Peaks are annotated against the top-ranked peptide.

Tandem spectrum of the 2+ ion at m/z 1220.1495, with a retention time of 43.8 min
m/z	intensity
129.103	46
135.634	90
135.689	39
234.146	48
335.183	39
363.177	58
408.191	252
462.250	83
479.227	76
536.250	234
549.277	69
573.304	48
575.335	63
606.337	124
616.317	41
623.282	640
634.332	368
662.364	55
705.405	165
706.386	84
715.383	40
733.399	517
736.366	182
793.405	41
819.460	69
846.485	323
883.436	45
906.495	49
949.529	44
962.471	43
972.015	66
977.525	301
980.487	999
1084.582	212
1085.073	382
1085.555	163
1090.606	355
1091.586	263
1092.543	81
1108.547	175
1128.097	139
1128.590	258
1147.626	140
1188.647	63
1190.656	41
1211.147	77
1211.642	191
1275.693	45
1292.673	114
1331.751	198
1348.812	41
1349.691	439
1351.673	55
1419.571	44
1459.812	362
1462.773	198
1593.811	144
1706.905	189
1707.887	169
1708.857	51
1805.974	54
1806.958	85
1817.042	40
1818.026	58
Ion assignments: y2 +SK = 234.15; y3 +C(pam) = 408.19; y4 +A = 479.23; y5 +G = 536.25; y6 +S = 623.28; y7 +I = 736.37; y8 +F = 883.44; y9 +P = 980.49; y10 +Q = 1108.55; y12 +AL = 1292.67; y13 +G = 1349.69; y14 +L = 1462.77; y15 +M = 1593.81; y16 +L = 1706.91; y17 +V = 1805.97; y18 2+ +H = 972.02; y21 2+ +PAG = 1084.58; y22 2+ +S = 1128.10; b7 = 634.33; b8 +V = 733.40; b9 +L = 846.49; b10 +M = 977.53; b11 +L = 1090.61; b12 +G = 1147.63; b14 +AL = 1331.75; b15 +Q = 1459.81; y1-H2O = 129.10; y9-H2O = 962.47; b7-H2O = 616.32; b8-H2O = 715.38; a7 = 606.34; a8 = 705.41; a10 = 949.53; precursor-H2O 2+ = 1211.15; precursor-NH3 2+ = 1211.64; int. PAGH = 363.18; int. PAGHV = 462.25; int. PFISGA = 573.30; int. PAGHVL = 575.34; y22 2+ isotope = 1128.59
Best candidate: AISPAGHVLMLGALQPFISGAC(pam)SK
How sure: fairly confident
Modifications: propionamide on C22 | Theoretical neutral mass: 2438.2814 Da | Precursor error: +1.2 ppm | Cleavages seen: 18 of 23 | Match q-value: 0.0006 | Protein match: Vitamin B12-dependent ribonucleotide reductase (Amuc_1970, B2UNR7) | Position in protein: 862-885 | Precursor neutral mass: 2438.284 Da | Residues the ladder does not order: A1-I2, P4-G6, A13-L14, S23-K24

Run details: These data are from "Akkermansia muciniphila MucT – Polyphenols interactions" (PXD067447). Material from Akkermansia muciniphila ATCC BAA-835 was analysed. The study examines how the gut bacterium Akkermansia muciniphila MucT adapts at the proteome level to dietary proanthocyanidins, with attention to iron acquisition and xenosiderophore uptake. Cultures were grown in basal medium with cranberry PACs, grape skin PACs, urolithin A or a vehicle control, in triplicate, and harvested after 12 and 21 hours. Sample conditions: strain: MucT (ATCC BAA-835); material: cells; medium: basal medium; treatment: vehicle control; time: 12 h. Proteolysis was carried out with trypsin. Instrument: Orbitrap Exploris 480, HCD.